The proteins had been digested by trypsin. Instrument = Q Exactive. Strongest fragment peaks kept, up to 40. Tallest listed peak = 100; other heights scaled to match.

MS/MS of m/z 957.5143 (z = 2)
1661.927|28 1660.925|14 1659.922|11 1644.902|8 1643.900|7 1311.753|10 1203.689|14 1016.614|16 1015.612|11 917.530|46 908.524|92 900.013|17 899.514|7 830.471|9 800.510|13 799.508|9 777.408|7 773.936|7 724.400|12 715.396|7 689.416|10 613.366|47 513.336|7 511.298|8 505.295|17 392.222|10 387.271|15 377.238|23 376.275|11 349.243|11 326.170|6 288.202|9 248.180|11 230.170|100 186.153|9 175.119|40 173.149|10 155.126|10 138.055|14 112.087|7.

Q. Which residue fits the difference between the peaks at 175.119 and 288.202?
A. The separation is 113.083, consistent with leucine or isoleucine (L/I) at residue mass 113.084.

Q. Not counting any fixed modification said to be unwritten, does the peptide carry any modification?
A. Yes, this peptide has a TMT 6/10/11-plex tag on the N-terminus, a TMT 6/10/11-plex tag on K6 and phosphorylation on S7.

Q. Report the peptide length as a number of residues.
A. 12 residues.

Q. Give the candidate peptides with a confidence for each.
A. (tmt)-FQTGNK(tmt)S(ph)PEVLR
Confidence: 99%

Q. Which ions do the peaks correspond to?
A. y1 (175.119) | y2 (288.202) | y3 (387.271) | y5 (613.366) | b1 (377.238) | b2 (505.295) | b5 (777.408) | y10-H3PO4 (1311.753) | b7-H3PO4 (1203.689) | b9-H3PO4^2+ (715.396) | a1 (349.243) | p-H3PO4^2+ (908.524) | internal PEV (326.170) | imm. R-NH3 (112.087) | cleaved tag (230.170)

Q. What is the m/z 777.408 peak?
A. m/z 777.408 is due to b5, that is, the first 5 residues (FQTGN), charge 1+.